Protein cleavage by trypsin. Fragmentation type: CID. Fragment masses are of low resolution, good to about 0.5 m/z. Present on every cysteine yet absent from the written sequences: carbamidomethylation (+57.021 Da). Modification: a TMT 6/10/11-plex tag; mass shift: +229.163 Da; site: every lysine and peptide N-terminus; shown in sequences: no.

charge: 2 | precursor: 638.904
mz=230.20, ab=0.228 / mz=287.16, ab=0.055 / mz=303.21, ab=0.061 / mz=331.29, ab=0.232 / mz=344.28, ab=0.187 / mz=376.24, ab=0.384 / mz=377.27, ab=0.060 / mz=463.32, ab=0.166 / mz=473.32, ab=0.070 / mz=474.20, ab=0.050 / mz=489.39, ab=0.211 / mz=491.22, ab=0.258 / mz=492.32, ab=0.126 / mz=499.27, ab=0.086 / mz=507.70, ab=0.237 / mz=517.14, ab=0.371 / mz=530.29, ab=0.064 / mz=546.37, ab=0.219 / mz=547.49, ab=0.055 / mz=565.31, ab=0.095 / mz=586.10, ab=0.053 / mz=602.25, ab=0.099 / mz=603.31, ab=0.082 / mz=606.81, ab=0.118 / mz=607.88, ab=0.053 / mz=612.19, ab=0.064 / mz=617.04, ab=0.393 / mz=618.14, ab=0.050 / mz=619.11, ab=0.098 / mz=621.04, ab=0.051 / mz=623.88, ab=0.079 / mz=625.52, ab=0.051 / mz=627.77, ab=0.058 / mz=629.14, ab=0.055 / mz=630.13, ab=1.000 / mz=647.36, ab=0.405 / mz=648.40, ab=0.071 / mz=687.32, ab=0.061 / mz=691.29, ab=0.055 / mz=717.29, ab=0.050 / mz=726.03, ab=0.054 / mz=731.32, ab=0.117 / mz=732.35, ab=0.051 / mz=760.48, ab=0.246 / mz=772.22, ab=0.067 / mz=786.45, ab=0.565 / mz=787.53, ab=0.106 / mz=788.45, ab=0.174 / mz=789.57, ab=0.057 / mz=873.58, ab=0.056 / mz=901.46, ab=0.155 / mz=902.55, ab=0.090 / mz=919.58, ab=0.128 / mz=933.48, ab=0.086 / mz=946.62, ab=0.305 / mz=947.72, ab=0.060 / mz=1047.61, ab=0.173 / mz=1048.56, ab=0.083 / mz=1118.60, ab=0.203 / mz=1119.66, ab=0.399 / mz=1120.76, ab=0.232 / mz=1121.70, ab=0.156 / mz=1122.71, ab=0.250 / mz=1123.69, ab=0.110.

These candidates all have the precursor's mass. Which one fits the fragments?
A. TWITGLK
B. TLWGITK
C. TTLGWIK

Select A (TWITGLK). b and y ions matched to peaks: 13 for A, 8 for B and 9 for C.

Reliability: secure, 99%
Labelled peaks:
376.24 y1
489.39 y2
546.37 y3
647.36 y4
760.48 y5
946.62 y6
331.29 b1
517.14 b2
731.32 b4
788.45 b5
901.46 b6
499.27 b2-H2O
303.21 a1
602.25 a3
873.58 a6
630.13 prec-H2O 2+
377.27 y1 isotope
547.49 y3 isotope
648.40 y4 isotope
732.35 b4 isotope
789.57 b5 isotope
902.55 b6 isotope
947.72 y6 isotope